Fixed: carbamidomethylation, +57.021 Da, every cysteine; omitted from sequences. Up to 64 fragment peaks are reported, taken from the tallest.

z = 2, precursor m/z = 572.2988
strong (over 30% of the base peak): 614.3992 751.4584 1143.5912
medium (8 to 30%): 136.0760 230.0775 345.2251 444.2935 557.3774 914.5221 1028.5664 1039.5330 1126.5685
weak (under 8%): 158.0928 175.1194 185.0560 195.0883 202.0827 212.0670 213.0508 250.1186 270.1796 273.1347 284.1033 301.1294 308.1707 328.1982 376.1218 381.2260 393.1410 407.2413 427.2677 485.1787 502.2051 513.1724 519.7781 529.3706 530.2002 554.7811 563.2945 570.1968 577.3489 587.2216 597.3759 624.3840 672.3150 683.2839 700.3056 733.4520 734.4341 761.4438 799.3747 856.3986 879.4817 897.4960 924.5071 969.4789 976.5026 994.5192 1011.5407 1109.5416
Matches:
  DNYHGLVGIR - 0.99
Chemical formula: C50H78N16O15; Monoisotopic mass: 1142.5833 Da; Precursor mass error: -0.2 ppm; Matched intensity: 85%; Backbone bonds with an ion: 9 of 9; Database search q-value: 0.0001; Taxon: Trichoplusia ni; Measured neutral mass: 1142.583 Da
Marked peaks:
mz,ion
136.08,imm. Y
158.09,y1-NH3+
175.12,y1+
195.09,int HG
202.08,a2+
212.07,b2-H2O+
213.05,b2-NH3+
230.08,b2+
270.18,int GLV
273.13,int YH-CO
301.13,int YH
308.17,int HGL
328.20,y3-NH3+
345.23,y3+
393.14,b3+
407.24,int HGLV
427.27,y4-NH3+
444.29,y4+
502.21,a4+
513.17,b4-NH3+
530.20,b4+
557.38,y5+
563.29,prec-H2O++
570.20,b5-NH3+
587.22,b5+
597.38,y6-NH3+
614.40,y6+
672.32,a6+
683.28,b6-NH3+
700.31,b6+
734.43,y7-NH3+
751.46,y7+
799.37,b7+
856.40,b8+
897.50,y8-NH3+
914.52,y8+
969.48,b9+
1011.54,y9-NH3+
1028.57,y9+
1143.59,prec+

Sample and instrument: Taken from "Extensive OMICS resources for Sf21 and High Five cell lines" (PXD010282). The study covers Spodoptera frugiperda and Trichoplusia ni. Sample details: strain: High Five; material: cells; extract: tryptic peptides, high pH reversed-phase prefractionated; method: MaxQuant Andromeda peak list, HCD FTMS. Cleavage enzyme: trypsin. Multiply charged fragments may be listed at their singly charged m/z, since the data were charge-deconvoluted.